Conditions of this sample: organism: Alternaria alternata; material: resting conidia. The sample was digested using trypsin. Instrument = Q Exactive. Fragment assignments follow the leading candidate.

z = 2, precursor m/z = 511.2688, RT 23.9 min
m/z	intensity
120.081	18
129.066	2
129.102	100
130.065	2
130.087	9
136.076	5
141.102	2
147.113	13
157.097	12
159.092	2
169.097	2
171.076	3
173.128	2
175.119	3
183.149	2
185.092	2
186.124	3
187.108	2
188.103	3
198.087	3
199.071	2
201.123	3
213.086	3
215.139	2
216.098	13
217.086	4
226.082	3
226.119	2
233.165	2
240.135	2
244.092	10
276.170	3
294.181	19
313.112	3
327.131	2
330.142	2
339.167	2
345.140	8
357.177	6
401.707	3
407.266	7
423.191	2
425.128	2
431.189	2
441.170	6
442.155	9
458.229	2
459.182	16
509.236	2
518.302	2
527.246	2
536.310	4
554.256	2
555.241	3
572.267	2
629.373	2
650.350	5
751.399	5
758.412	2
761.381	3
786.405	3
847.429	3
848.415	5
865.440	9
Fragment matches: 120.08 imm. F | 129.10 a2 | 130.09 y1-NH3 | 147.11 y1 | 157.10 b2 | 188.10 internal-NT-CO | 198.09 internal-NT-H2O | 216.10 internal-NT | 226.08 internal-NE-H2O | 244.09 internal-NE | 276.17 y2-H2O | 294.18 y2 | 327.13 internal-TNE-H2O | 330.14 internal-NTN | 339.17 internal-NEI-H2O | 345.14 internal-TNE | 357.18 internal-NEI | 407.27 y3 | 459.18 internal-NTNE | 518.30 y4-H2O | 536.31 y4 | 650.35 y5 | 751.40 y6 | 847.43 y7-H2O | 848.42 y7-NH3 | 865.44 y7
Putative peptide: GVNTNEIFK
Conf.: 99%
Molecular formula: C45H72N12O15; Theoretical neutral mass: 1020.5240 Da; Cleavages seen: 7 of 8; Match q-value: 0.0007